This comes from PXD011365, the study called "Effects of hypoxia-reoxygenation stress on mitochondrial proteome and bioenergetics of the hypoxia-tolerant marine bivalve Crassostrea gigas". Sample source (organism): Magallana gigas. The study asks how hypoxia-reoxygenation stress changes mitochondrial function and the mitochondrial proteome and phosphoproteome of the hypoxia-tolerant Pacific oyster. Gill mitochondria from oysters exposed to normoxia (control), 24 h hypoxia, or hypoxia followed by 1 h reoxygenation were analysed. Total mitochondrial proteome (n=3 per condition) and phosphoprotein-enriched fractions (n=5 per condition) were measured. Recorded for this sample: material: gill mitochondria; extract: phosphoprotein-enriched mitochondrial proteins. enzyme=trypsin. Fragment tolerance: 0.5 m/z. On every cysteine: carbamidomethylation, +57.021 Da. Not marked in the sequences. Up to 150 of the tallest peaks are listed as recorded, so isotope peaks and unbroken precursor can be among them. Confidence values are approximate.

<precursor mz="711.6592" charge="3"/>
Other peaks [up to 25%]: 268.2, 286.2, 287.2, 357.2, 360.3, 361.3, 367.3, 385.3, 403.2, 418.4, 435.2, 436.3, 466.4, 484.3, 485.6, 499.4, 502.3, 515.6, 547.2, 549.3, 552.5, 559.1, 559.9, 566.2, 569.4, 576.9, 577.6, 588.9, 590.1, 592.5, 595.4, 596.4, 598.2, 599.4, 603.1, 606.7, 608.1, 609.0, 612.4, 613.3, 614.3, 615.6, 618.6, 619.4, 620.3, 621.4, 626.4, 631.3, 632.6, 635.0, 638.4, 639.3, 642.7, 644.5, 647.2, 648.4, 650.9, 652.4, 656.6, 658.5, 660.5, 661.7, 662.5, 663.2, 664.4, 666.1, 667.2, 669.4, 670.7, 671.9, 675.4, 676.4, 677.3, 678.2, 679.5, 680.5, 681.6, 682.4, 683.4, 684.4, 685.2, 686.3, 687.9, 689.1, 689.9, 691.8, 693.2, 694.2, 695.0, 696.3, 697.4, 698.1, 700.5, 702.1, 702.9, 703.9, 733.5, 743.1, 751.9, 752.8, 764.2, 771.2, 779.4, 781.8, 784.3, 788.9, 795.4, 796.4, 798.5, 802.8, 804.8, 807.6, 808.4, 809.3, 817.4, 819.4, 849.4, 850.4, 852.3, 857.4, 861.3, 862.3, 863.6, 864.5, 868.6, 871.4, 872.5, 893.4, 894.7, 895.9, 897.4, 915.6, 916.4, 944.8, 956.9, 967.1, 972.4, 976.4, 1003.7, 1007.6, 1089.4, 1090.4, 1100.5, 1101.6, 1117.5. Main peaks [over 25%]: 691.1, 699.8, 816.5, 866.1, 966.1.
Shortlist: {"TTTVVENGDVSHESQESSAR": "confident, 99%"}
Mods: none
Calculated monoisotopic mass: 2131.9618 Da
Precursor mass error: -2.8 ppm
Explained intensity: 38%
Bonds covered: 7 of 19
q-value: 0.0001
Protein match: LIM domain and actin-binding protein 1 (CGI_10012729, K1QT91)
Protein positions: 598-617
Neutral mass: 2131.956 Da
Order not shown by the fragments: N7-D9, V10-E13, S14-R20
Interpreted peaks:
502.3  b5
609.0  y11 2+
613.3  b6-H2O
638.4  y18-H2O 3+
644.5  y18 3+
685.2  b13 2+
751.9  y14 2+
816.5  y15 2+
866.1  y16 2+
915.6  y17 2+
966.1  y18 2+